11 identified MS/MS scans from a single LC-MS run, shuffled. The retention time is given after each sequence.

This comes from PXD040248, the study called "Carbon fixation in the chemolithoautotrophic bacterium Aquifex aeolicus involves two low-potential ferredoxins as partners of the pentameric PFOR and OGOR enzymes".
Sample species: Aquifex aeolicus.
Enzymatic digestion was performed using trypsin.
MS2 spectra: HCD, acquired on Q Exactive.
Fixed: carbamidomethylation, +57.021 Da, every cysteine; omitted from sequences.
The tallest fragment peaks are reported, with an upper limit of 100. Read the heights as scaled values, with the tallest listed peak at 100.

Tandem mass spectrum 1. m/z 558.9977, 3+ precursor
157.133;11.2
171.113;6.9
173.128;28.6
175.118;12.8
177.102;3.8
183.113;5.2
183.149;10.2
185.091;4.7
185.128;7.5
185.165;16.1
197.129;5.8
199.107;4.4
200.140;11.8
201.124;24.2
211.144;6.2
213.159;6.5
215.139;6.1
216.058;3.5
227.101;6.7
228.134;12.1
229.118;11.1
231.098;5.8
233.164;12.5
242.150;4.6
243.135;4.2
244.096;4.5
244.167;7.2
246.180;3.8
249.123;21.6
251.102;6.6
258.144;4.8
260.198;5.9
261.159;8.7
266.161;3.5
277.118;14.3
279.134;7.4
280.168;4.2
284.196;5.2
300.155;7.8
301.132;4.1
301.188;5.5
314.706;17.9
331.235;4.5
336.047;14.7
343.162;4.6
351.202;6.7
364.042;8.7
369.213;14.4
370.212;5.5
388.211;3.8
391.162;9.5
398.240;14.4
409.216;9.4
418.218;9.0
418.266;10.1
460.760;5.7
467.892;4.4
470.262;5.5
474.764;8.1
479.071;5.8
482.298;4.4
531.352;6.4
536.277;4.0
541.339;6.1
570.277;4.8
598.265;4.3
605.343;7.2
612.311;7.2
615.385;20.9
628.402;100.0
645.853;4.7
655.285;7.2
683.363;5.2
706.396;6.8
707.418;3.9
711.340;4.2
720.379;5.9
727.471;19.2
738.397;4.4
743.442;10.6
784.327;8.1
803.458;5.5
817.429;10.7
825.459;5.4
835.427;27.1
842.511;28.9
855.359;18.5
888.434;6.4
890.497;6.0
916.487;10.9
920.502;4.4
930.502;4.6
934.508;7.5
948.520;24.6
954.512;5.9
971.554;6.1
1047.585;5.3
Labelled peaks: 201.12 = y4-17^2, 260.20 = y2, 266.16 = b2, 314.71 = y6^2, 331.24 = y3, 369.21 = PISA internal, 409.22 = b7-18^2, 418.22 = b7^2, 418.27 = y4, 474.76 = b8^2, 482.30 = PISAL internal, 531.35 = y5, 570.28 = PELTE internal, 605.34 = b5, 628.40 = y6, 683.36 = PELTEI internal, 706.40 = b6, 727.47 = y7, 817.43 = b7-18, 835.43 = b7, 930.50 = b8-18, 948.52 = b8, 1047.59 = b9
Proposed sequence: KHPELTEIVPISALK - 0.99
tR = 109.3 min

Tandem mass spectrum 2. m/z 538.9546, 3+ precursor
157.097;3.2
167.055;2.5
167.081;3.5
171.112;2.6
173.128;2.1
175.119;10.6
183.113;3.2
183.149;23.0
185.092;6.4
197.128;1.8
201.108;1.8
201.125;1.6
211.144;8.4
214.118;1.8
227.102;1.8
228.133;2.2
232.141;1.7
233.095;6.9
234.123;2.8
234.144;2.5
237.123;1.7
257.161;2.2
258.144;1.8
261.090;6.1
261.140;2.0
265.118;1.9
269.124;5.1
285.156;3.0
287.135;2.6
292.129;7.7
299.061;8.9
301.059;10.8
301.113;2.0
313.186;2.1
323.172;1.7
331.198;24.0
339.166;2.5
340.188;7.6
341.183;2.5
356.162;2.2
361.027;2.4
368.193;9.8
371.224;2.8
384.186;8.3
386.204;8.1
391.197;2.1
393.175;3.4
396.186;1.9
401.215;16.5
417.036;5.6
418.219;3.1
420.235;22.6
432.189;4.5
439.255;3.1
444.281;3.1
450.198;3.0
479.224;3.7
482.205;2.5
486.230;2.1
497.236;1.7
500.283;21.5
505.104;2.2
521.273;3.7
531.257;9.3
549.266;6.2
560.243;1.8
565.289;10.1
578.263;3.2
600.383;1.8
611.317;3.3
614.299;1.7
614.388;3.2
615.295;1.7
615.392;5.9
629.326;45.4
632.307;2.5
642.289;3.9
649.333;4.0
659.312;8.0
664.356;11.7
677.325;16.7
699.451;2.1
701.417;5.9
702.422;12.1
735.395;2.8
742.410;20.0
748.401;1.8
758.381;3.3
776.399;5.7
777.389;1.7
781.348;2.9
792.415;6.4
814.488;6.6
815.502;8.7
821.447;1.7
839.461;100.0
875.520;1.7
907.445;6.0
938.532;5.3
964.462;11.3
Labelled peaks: 157.10 = b2, 175.12 = y1, 183.15 = PI-28 internal, 197.13 = VP internal, 201.11 = y3^2, 211.14 = PI internal, 214.12 = b3, 227.10 = PE internal, 228.13 = QV internal, 237.12 = TY-28 internal, 257.16 = a4, 265.12 = TY internal, 285.16 = b4, 287.14 = y2-17, 292.13 = YQ internal, 340.19 = PIE internal, 368.19 = b5-18, 384.19 = y3-17, 386.20 = b5, 391.20 = YQV internal, 393.18 = TYQ internal, 401.22 = y3, 420.24 = y7^2, 439.26 = VPIE internal, 500.28 = y4, 521.27 = a6, 531.26 = b6-18, 549.27 = b6, 611.32 = y5-18, 629.33 = y5, 649.33 = a7, 659.31 = b7-18, 677.33 = b7, 742.41 = y6, 748.40 = a8, 776.40 = b8, 821.45 = y7-18, 839.46 = y7, 938.53 = y8
Proposed sequence: VGGATYQVPIEVPER - 0.99
tR = 103.9 min

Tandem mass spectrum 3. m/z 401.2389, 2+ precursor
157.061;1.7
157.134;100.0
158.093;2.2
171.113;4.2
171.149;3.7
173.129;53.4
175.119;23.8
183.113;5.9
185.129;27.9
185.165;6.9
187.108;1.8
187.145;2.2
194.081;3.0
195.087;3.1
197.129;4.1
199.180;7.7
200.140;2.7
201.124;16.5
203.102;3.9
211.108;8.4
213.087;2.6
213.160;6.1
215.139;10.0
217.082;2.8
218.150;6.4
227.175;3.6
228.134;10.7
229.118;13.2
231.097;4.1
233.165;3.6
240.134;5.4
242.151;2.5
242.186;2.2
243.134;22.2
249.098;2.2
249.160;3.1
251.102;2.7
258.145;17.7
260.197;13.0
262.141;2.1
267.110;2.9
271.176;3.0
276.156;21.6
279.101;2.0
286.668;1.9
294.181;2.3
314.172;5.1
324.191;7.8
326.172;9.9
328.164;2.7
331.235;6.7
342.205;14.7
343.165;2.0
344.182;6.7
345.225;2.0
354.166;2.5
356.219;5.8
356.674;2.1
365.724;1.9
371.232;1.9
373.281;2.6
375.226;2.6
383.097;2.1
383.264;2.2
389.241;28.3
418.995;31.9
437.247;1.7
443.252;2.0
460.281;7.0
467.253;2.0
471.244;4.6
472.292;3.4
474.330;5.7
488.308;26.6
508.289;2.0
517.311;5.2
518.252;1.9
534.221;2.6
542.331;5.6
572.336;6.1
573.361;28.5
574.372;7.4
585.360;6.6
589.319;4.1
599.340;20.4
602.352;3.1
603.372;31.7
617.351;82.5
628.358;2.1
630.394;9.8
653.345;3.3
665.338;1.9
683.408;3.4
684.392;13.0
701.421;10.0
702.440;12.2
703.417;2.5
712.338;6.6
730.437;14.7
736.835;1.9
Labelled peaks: 157.13 = a2, 185.13 = b2, 258.15 = y2-18, 276.16 = y2, 314.17 = b3, 324.19 = LEV-18 internal, 342.21 = LEV internal, 365.72 = y6^2, 371.23 = y3-18, 389.24 = y3, 471.24 = EVLE internal, 488.31 = y4, 599.34 = y5-18, 617.35 = y5, 730.44 = y6
Proposed sequence: ALEVLEK - 0.98
tR = 48.2 min

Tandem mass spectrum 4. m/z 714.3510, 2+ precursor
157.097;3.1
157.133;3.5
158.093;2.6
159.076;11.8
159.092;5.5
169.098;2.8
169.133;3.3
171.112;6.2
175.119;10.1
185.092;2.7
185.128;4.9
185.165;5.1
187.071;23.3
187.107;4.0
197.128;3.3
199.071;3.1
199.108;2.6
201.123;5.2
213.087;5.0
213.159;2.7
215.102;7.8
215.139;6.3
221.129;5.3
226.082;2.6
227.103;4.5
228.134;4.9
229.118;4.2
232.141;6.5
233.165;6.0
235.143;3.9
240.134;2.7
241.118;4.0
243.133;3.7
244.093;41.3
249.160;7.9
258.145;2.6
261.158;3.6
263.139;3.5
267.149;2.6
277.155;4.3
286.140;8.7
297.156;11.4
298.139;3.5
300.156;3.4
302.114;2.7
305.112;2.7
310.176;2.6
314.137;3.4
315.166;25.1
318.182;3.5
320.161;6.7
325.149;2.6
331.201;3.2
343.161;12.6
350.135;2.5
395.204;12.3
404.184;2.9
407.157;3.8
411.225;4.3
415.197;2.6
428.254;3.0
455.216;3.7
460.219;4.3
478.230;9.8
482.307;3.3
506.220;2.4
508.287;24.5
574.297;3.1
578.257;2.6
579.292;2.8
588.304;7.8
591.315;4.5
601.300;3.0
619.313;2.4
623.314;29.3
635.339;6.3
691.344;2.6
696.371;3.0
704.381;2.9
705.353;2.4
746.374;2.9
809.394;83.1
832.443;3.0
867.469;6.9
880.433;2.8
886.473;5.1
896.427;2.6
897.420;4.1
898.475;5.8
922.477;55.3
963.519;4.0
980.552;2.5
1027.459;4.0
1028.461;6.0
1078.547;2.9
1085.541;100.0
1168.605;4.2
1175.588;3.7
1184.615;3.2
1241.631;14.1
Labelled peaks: 157.10 = GV internal, 158.09 = y1-17, 159.08 = a2, 159.09 = imm(W), 175.12 = y1, 187.07 = b2, 201.12 = DI-28 internal, 226.08 = b3-18, 229.12 = DI internal, 232.14 = y2, 235.14 = VY-28 internal, 244.09 = b3, 249.16 = YL-28 internal, 263.14 = VY internal, 277.16 = YL internal, 286.14 = EGV internal, 302.11 = WD internal, 315.17 = a4, 320.16 = GVY internal, 325.15 = b4-18, 343.16 = b4, 395.20 = y3, 415.20 = LWD internal, 478.23 = a5, 506.22 = b5, 508.29 = y4, 578.26 = YLWD internal, 591.32 = a6, 601.30 = b6-18, 619.31 = b6, 623.31 = y5, 705.35 = prec-18^2, 809.39 = y6, 922.48 = y7, 1085.54 = y8, 1184.62 = y9, 1241.63 = y10
Proposed sequence: GEGVYLWDIYGR - 0.99
tR = 132.3 min

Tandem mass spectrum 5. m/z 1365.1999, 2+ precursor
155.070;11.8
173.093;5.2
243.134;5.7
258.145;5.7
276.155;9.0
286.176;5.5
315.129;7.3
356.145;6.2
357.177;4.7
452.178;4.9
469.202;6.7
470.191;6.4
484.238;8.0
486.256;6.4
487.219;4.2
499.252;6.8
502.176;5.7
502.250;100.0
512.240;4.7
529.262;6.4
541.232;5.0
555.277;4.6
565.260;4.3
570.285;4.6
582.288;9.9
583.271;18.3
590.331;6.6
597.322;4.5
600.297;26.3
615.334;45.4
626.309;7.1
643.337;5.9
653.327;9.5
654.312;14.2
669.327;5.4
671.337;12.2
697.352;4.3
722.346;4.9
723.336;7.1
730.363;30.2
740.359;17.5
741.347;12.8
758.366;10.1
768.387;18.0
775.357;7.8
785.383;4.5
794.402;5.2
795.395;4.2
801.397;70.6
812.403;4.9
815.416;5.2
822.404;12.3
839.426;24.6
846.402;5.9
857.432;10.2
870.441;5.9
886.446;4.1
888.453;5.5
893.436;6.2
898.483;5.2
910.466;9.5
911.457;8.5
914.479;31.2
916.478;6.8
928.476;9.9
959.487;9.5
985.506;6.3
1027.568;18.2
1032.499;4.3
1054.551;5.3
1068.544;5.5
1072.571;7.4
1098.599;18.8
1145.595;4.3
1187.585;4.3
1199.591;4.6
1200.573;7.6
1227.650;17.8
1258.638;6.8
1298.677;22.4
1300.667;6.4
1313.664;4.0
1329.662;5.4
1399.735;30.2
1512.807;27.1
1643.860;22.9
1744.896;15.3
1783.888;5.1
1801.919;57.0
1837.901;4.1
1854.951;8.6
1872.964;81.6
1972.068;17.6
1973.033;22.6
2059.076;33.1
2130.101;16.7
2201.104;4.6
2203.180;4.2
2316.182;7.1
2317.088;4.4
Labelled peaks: 173.09 = b2, 243.13 = IE internal, 258.15 = y2-18, 276.16 = y2, 286.18 = b3, 315.13 = ENA internal, 356.15 = PEE internal, 357.18 = IEN internal, 484.24 = y4-18, 502.25 = y4, 512.24 = b5-17, 529.26 = b5, 582.29 = b6-18, 583.27 = b6-17, 597.32 = y5-18, 600.30 = b6, 615.33 = y5, 643.34 = a7, 653.33 = b7-18, 654.31 = b7-17, 671.34 = b7, 730.36 = y6, 740.36 = b8-18, 741.35 = b8-17, 758.37 = b8, 801.40 = y7, 839.43 = b9-18, 857.43 = b9, 910.47 = b10-18, 911.46 = b10-17, 914.48 = y8, 928.48 = b10, 985.51 = b11, 1027.57 = y9, 1068.54 = b12-18, 1098.60 = y10, 1199.59 = b13-18, 1200.57 = b13-17, 1227.65 = y11, 1298.68 = y12, 1399.74 = y13, 1512.81 = y14, 1643.86 = y15, 1744.90 = y16, 1783.89 = y17-18, 1801.92 = y17, 1854.95 = y18-18, 1872.96 = y18, 2059.08 = y20, 2130.10 = y21, 2201.10 = y22
Proposed sequence: TAIENAASVAGTMLTAEALIADLPEEK - 0.99
tR = 142.6 min

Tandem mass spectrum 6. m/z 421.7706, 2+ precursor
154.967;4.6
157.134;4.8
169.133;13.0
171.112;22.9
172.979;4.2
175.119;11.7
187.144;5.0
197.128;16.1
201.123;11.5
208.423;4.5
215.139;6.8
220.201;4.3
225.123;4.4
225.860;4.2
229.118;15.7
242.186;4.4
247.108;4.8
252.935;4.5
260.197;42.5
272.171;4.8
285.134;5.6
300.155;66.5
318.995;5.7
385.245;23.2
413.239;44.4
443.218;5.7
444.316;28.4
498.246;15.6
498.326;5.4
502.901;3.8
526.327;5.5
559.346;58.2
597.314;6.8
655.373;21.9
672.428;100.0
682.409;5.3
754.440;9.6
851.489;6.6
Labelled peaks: 171.11 = b2, 201.12 = ID-28 internal, 229.12 = ID internal, 242.19 = y2-18, 260.20 = y2, 300.16 = IDA internal, 413.24 = IIDA internal, 444.32 = y4, 559.35 = y5, 672.43 = y6
Proposed sequence: GIIDAIIK - 0.98
tR = 113.5 min

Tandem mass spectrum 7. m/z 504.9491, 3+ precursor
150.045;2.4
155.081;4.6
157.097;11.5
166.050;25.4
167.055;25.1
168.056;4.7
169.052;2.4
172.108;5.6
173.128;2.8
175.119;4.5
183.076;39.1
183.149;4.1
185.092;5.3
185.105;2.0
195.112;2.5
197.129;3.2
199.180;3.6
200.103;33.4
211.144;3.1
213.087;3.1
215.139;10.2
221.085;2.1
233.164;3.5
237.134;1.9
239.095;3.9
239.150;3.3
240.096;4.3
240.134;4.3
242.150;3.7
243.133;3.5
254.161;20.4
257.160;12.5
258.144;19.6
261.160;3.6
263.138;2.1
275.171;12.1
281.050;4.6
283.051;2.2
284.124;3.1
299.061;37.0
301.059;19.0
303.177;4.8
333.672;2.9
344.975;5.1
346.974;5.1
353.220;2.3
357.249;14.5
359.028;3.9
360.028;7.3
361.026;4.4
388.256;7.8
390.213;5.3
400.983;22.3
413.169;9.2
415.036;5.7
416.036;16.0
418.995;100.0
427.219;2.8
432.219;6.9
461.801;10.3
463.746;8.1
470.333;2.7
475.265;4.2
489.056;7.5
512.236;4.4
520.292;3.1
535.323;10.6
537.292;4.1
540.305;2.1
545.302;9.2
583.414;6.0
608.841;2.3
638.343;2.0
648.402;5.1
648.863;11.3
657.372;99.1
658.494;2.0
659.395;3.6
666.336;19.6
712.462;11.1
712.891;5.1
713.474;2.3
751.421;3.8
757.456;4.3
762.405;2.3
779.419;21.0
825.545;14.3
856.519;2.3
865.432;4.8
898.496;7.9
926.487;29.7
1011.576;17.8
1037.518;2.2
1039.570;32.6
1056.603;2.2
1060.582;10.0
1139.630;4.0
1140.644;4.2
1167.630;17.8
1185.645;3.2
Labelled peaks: 172.11 = a2, 183.08 = b2-17, 200.10 = b2, 257.16 = y2-18, 258.14 = y2-17, 275.17 = y2, 388.26 = y3, 535.32 = y4, 537.29 = PRPW internal, 608.84 = y9^2, 648.40 = y5, 648.86 = y10-17^2, 657.37 = y10^2, 666.34 = PRPWE internal, 712.89 = y11-17^2, 779.42 = PRPWEI internal, 865.43 = b7, 1060.58 = y8
Proposed sequence: AQPRPWEIFLQK - 0.99
tR = 123.4 min

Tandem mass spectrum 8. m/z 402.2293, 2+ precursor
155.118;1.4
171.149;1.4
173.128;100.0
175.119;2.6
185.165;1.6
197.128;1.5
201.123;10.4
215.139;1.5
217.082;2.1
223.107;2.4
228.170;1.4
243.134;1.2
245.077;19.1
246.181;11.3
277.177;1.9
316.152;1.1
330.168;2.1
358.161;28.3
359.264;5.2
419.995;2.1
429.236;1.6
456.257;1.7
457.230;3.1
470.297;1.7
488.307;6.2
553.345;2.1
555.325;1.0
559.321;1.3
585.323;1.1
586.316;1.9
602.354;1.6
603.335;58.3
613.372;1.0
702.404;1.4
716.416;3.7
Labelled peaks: 173.13 = a2, 201.12 = b2, 215.14 = EL-28 internal, 217.08 = DE-28 internal, 228.17 = y2-18, 243.13 = EL internal, 245.08 = DE internal, 246.18 = y2, 316.15 = b3, 358.16 = IDE internal, 359.26 = y3, 457.23 = DELV internal, 470.30 = y4-18, 488.31 = y4, 585.32 = y5-18, 603.34 = y5, 716.42 = y6
Proposed sequence: SIDELVK - 0.99
tR = 53.0 min

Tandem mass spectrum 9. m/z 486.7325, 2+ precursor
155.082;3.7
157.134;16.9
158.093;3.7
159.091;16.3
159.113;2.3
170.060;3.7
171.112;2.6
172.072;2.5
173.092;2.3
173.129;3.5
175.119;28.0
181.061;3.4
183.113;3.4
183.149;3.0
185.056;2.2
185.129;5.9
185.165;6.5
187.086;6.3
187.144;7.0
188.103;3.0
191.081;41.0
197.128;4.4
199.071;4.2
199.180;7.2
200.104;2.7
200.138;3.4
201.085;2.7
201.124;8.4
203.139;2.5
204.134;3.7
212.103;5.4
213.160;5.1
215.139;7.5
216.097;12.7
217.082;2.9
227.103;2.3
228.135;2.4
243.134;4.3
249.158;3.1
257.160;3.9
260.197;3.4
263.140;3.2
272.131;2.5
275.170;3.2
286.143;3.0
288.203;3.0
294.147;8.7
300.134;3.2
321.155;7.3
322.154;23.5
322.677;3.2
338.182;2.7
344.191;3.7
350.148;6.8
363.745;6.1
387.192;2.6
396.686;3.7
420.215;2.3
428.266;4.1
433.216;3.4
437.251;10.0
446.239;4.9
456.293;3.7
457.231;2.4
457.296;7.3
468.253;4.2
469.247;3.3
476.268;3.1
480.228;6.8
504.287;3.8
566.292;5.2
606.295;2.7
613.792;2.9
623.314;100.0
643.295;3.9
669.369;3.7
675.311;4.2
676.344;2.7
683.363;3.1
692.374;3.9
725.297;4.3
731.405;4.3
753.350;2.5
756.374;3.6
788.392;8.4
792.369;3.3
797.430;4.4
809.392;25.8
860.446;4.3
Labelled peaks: 158.09 = y1-17, 159.09 = imm(W), 175.12 = y1, 321.16 = y2-17, 322.15 = a2, 338.18 = y2, 350.15 = b2, 396.69 = y6-17^2, 437.25 = y3, 566.29 = y4, 623.31 = y5, 792.37 = y6-17, 809.39 = y6
Proposed sequence: YWGEVYR - 0.99
tR = 73.1 min

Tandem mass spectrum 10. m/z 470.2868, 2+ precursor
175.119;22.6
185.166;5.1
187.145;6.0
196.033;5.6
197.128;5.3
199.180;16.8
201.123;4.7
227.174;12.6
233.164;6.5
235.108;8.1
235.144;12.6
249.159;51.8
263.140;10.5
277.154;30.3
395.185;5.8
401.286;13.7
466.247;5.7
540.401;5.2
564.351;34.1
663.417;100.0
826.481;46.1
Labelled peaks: 175.12 = y1, 199.18 = LL-28 internal, 227.17 = LL internal, 235.14 = YV-28 internal, 249.16 = a2, 263.14 = YV internal, 277.15 = b2, 401.29 = y3, 564.35 = y4, 663.42 = y5, 826.48 = y6
Proposed sequence: IYVYLLR - 0.99
tR = 107.8 min

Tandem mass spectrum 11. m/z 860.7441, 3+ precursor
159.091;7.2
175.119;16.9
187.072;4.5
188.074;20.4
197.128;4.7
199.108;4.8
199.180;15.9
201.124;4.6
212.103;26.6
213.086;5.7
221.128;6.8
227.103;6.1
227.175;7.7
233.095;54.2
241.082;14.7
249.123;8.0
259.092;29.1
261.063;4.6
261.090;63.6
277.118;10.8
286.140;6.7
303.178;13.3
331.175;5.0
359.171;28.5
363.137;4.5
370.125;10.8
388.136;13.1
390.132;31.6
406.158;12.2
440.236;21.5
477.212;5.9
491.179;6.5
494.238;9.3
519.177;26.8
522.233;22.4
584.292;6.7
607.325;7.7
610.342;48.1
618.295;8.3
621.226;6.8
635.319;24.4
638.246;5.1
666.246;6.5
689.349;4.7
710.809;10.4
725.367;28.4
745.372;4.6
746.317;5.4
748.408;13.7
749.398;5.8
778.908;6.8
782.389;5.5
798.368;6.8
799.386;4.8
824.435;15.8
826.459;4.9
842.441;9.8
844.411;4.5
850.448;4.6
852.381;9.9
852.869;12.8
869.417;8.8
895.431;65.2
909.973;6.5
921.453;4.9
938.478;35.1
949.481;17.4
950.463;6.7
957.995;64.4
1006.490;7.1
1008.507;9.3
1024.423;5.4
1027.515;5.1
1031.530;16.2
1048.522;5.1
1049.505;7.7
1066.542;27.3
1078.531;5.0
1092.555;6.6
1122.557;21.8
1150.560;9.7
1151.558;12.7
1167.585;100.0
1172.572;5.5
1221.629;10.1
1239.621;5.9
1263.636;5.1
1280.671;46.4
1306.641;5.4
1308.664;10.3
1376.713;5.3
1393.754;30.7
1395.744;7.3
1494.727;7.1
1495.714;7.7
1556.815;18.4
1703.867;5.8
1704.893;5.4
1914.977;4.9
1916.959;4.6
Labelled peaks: 175.12 = y1, 199.18 = LI-28 internal, 212.10 = PN internal, 227.18 = LI internal, 233.10 = a2, 241.08 = EE-18 internal, 249.12 = EF-28 internal, 259.09 = EE internal, 261.09 = b2, 277.12 = EF internal, 286.14 = DGL internal, 303.18 = y2, 359.17 = FPN internal, 370.13 = EEE-18 internal, 388.14 = EEE internal, 390.13 = b3, 406.16 = EEF internal, 440.24 = y3, 491.18 = a4, 519.18 = b4, 522.23 = PNFY internal, 584.29 = y10^2, 610.34 = y5, 635.32 = PNFYL internal, 638.25 = a5, 666.25 = b5, 725.37 = y6, 778.91 = y13^2, 824.44 = y7, 921.45 = y8-17, 938.48 = y8, 949.48 = y16-17^2, 958.00 = y16^2, 1031.53 = y17^2, 1048.52 = y9-18, 1049.51 = y9-17, 1066.54 = y9, 1150.56 = y10-17, 1151.56 = y19-18^2, 1167.59 = y10, 1263.64 = y11-17, 1280.67 = y11, 1376.71 = y12-17, 1393.75 = y12, 1556.82 = y13, 1703.87 = y14, 1914.98 = y16
Proposed sequence: MEEEFPNFYLITQNVDGLHQR - 0.99
tR = 135.6 min